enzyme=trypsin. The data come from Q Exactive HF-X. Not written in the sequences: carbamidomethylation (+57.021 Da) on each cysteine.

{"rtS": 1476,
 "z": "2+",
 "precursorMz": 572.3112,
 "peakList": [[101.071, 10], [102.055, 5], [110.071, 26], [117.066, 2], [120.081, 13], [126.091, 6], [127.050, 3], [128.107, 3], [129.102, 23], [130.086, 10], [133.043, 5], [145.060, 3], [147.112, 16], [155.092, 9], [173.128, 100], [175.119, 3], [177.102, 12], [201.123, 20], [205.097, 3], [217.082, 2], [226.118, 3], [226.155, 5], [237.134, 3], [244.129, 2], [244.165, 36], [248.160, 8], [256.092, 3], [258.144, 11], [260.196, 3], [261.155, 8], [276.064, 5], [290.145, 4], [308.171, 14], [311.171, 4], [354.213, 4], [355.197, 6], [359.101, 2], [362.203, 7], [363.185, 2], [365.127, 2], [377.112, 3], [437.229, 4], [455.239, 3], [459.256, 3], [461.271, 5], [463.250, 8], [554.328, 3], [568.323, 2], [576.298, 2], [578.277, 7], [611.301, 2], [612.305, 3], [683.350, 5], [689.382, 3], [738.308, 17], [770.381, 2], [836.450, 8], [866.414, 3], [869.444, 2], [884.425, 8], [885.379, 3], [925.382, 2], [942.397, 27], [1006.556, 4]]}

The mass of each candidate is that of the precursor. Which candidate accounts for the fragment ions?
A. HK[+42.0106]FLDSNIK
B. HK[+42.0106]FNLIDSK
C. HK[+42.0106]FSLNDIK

A, i.e. HK[+42.0106]FLDSNIK. Matches (b and y ions) = 13 for A, 6 for B and 8 for C.

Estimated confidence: 90%
Ion assignments:
- 110.071: H immonium
- 129.102: y1-H2O
- 147.112: y1
- 308.171: b2
- 120.081: F immonium
- 130.086: y1-NH3
- 836.450: y7
- 884.425: b7
- 126.091: K(ac)-NH3 immonium
- 461.271: y4
- 683.350: b5
- 1006.556: y8
- 437.229: b3-H2O
- 260.196: y2
- 689.382: y6
- 455.239: b3
- 866.414: b7-H2O
- 568.323: b4
- 770.381: b6
- 576.298: y5